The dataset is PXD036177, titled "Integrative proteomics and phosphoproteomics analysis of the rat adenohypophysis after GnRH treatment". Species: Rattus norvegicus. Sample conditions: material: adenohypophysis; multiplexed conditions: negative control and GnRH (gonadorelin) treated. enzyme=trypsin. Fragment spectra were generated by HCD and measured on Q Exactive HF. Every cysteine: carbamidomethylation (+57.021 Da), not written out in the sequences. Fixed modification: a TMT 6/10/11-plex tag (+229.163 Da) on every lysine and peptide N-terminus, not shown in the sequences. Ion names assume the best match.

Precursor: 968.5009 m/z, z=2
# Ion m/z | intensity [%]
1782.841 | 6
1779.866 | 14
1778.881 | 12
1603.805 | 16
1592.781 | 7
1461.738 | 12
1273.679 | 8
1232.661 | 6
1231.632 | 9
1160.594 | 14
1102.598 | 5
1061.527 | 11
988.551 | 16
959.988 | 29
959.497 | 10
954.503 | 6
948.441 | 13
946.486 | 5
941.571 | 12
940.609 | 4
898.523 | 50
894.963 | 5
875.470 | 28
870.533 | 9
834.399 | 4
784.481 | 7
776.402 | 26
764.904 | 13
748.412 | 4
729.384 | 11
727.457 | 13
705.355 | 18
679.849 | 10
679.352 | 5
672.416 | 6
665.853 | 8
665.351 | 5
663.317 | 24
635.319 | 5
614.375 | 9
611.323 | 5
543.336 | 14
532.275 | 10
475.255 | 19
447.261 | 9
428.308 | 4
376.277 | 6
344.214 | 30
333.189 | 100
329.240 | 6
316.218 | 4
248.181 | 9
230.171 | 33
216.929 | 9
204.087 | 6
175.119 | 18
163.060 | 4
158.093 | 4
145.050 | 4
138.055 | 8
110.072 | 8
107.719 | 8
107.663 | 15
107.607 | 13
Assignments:
mz,ion
333.189,y3
230.171,cleaved tag
344.214,b1
959.988,precursor-NH3^2
875.470,b6
776.402,b5
663.317,b4
475.255,b2
705.355,y7
175.119,y1
1603.805,b13
988.551,b7
1160.594,y11
948.441,y9
1461.738,y14
1061.527,y10
959.497,precursor-H2O^2
532.275,b3
447.261,a2
1231.632,b9
1273.679,y12
1592.781,y15
635.319,a4
1102.598,b8
316.218,a1
748.412,a5
158.093,y1-NH3
834.399,y8
First choice: NMGMIVINEGSLDGTR - confident, 99%
Protein match: Phospholipid-transporting ATPase (Atp8a1, A6JDA0); Position in protein: 690-705; Neutral mass: 1934.987 Da; Stretches of unproven order: G10-D13, G14-T15